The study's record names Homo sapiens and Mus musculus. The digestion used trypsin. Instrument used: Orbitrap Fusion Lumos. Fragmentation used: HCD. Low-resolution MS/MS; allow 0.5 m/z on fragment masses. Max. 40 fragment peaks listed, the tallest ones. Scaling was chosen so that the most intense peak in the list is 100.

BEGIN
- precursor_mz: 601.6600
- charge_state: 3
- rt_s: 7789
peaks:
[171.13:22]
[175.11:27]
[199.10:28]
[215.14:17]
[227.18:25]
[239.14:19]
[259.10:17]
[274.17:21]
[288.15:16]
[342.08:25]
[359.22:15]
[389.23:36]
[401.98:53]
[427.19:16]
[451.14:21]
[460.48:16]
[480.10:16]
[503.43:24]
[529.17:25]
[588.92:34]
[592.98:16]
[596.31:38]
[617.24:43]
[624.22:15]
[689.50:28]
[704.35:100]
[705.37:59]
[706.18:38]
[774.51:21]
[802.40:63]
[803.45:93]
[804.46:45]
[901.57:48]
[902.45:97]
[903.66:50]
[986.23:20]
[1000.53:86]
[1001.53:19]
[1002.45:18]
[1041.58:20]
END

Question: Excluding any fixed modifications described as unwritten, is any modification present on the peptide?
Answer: Yes, the following: N-ethylmaleimide on C1 and N-ethylmaleimide on C11.

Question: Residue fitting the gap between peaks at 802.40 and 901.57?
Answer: The distance between the peaks is 99.17, which fits the residue mass of valine (V), 99.07.

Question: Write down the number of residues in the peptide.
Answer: Residues: 14.

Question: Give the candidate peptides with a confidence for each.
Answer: {"C[Nethylmaleimide]LHPLLVVVSC[Nethylmaleimide]LTR": "99%"}

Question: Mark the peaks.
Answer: 704.35 (y5), 902.45 (y7), 803.45 (y6), 1000.53 (b8), 802.40 (b6), 705.37 (y5 iso1), 401.98 (b6 2+), 901.57 (b7), 804.46 (y6 iso1), 617.24 (y4), 389.23 (y3), 175.11 (y1), 342.08 (b2), 451.14 (b7 2+ or a3), 259.10 (y2-NH3)

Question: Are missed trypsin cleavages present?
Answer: No.